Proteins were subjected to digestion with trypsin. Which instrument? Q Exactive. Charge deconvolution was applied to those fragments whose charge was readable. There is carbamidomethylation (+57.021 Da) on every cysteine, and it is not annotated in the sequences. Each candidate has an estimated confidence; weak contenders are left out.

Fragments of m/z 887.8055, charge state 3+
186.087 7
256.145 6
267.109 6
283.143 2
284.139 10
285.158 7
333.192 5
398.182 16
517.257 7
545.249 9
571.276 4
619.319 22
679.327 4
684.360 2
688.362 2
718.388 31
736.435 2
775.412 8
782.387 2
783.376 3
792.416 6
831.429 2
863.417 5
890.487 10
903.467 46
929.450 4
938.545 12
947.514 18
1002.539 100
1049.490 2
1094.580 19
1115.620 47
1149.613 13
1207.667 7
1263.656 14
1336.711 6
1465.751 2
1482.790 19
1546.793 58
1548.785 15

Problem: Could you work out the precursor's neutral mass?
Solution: 2660.395 Da, from (m/z − 1.00728) × 3.

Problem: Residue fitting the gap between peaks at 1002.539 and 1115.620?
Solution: The residue matching the gap of 113.081 is leucine or isoleucine (L/I), residue mass 113.084.

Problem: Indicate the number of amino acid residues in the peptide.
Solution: A total of 23 residues.

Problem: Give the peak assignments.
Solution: 333.19 y(2), 679.33 y(5), 792.42 y(6), 1149.61 y(9), 1263.66 y(10), 1546.79 y(12), 267.11 b(2), 619.32 b(6), 718.39 b(7), 775.41 b(8), 903.47 b(9), 1002.54 b(10), 1115.62 b(11), 938.55 y(8)-CH4SO, 1482.79 y(12)-CH4SO, 186.09 int GQ, 256.15 int PW-CO, 284.14 int PW, 285.16 int VGQ, 398.18 int PWN, 545.25 int PWNF

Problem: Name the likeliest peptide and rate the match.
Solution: HEPVGVVGQVIPWNFPLLM[Oxidation]QAWK
Reliability: very strong

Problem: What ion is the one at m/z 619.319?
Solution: mz=619.319; ion=b(6); description=the first 6 residues (HEPVGV), charge 1+